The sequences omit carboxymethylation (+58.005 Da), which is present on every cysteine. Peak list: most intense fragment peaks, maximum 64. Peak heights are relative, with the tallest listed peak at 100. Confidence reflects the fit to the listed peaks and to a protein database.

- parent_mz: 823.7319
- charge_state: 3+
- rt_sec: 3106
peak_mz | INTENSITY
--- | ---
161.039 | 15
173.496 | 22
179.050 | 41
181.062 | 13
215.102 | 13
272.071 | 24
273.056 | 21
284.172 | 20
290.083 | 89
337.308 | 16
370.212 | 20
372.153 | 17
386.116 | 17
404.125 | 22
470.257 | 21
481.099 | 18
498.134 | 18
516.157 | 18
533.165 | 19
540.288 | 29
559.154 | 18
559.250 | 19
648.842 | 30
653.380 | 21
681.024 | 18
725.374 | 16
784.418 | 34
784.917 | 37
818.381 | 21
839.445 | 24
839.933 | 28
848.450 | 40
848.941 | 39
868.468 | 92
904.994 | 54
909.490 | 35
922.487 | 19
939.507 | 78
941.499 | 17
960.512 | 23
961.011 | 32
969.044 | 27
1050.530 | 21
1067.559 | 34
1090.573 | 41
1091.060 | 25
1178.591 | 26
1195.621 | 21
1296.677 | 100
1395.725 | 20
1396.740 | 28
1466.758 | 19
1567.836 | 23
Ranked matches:
#1 CQNEQLQTAVTQQASQIQQHK: high
Mods: only the fixed ones | Formula: C100H165N33O38S | Error: +1.0 ppm | Matched intensity: 75% | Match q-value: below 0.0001 | Protein's organism: Mus musculus
Interpreted peaks: {"b2-H2O": 272.071, "b2-NH3": 273.056, "y2": 284.172, "b2": 290.083, "internal QLQ": 370.212, "internal QNE": 372.153, "b3-H2O": 386.116, "b3": 404.125, "y8(2+)": 470.257, "b4": 533.165, "y4": 540.288, "y11(2+)": 648.842, "y5": 653.380, "y13-NH3(2+)": 725.374, "y14(2+)": 784.418, "y14(2+) iso1": 784.917, "y15-H2O(2+)": 839.445, "y15-NH3(2+)": 839.933, "y15(2+)": 848.450, "y7": 868.468, "y16(2+)": 904.994, "y8-NH3": 922.487, "y8": 939.507, "y17-NH3(2+)": 960.512, "y17-NH3(2+) iso1": 961.011, "y9-NH3": 1050.530, "y9": 1067.559, "y19(2+)": 1090.573, "y10-NH3": 1178.591, "y10": 1195.621, "y11": 1296.677, "y12": 1395.725, "y12 iso1": 1396.740, "y13": 1466.758, "y14": 1567.836}

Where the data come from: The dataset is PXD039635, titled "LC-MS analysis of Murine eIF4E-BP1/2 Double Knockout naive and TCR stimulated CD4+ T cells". The material is from Mus musculus. Sample conditions: material: CD4+ T cells. Proteins were proteolysed with trypsin. The experiment used Orbitrap Fusion as its mass spectrometer.